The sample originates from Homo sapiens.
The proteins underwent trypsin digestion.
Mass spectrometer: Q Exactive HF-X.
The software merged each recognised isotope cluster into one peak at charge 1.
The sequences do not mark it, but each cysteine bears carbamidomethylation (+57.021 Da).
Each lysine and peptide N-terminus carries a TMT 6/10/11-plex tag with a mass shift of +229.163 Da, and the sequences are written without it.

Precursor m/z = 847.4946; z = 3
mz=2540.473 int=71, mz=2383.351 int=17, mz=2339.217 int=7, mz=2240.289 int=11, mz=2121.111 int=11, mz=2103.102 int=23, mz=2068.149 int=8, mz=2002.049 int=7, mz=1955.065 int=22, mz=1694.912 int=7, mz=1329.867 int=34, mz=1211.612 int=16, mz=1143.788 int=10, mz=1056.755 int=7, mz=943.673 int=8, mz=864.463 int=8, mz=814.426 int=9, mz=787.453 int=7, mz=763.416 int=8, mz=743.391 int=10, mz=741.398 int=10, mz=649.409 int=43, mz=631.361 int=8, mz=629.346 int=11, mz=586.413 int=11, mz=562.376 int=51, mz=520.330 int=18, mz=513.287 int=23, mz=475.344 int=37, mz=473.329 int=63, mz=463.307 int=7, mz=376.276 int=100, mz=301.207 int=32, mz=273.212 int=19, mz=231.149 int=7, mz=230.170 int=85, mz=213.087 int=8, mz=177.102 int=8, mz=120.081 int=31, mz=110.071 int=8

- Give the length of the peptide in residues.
  Residues: 17.

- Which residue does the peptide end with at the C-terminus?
  K, lysine.

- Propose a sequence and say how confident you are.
  1) APDVEGQGLDWSLKIPK (0.99)

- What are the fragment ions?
  376.28 is y1 | 473.33 is y2 | 586.41 is y3 | 943.67 is y4 | 1056.76 is y5 | 1143.79 is y6 | 1329.87 is y7 | 2240.29 is y16 | 301.21 is b1 | 513.29 is b3 | 741.40 is b5 | 1211.61 is b10 | 1955.07 is b14 | 2068.15 is b15 | 273.21 is a1 | 2540.47 is precursor | 213.09 is internal PD | 230.17 is cleaved tag